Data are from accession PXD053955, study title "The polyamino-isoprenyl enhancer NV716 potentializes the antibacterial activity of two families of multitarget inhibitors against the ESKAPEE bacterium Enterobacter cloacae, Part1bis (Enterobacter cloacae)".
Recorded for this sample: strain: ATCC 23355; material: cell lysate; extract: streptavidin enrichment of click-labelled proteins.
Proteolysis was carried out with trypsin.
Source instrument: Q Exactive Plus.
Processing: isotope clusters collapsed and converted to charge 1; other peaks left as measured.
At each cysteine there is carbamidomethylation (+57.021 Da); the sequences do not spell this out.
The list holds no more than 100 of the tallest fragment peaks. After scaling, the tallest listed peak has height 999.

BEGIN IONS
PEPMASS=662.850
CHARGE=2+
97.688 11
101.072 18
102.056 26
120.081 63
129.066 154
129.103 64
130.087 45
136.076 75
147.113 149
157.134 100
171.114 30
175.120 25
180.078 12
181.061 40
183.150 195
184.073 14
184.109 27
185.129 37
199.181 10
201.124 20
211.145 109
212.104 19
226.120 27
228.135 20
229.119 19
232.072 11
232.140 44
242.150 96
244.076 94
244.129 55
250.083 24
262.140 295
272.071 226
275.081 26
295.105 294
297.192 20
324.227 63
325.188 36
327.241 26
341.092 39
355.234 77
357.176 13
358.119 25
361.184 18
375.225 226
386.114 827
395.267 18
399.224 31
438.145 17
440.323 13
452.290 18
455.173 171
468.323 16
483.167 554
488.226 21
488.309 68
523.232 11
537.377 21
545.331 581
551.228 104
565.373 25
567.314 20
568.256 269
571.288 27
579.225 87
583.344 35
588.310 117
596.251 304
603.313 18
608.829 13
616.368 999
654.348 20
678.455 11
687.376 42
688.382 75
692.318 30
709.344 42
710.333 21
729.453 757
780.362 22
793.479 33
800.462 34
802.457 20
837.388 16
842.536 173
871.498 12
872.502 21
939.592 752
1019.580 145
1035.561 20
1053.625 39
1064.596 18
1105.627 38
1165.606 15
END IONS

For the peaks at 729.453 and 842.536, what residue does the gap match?
Observed difference: 113.083. Matching residue: leucine or isoleucine (L/I). Residue mass: 113.084.

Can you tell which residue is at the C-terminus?
Residue: lysine (K).

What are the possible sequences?
(-17.03)-QCNPLLAGLLDK
Confidence: 0.99

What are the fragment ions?
616.368: y6; 386.114: b3; 729.453: y7; 939.592: y9; 545.331: y5; 483.167: b4; 596.251: b5; 262.140: y2; 568.256: a5; 272.071: b2; 375.225: y3; 183.150: internal-PL-CO; 842.536: y8; 455.173: a4; 129.066: internal-AG; 147.113: y1; 211.145: internal-PL; 157.134: internal-LA-CO; 242.150: internal-LAG; 244.076: a2; 579.225: b5-NH3; 355.234: internal-LLAG; 488.309: y4; 129.103: y1-H2O; 324.227: internal-PLL; 244.129: y2-H2O; 130.087: y1-NH3; 1053.625: y10; 185.129: internal-LA; 325.188: internal-NPL; 399.224: internal-GLLD; 171.114: internal-GL; 184.109: internal-NP-CO; 275.081: internal-CN; 358.119: a3; 565.373: internal-PLLAGL; 201.124: internal-LD-CO; 212.104: internal-NP; 229.119: internal-LD; 101.072: immonium Q; 395.267: internal-PLLA; 452.290: internal-PLLAG; 837.388: b8

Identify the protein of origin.
Alpha-1,4 glucan phosphorylase (TUM16652_09020, A0ABD0BL96), residues 460 to 471 (not unique: other genes encoding it, 7).

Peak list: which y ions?
y1, y2, y3, y4, y5, y6, y7, y8, y9 and y10.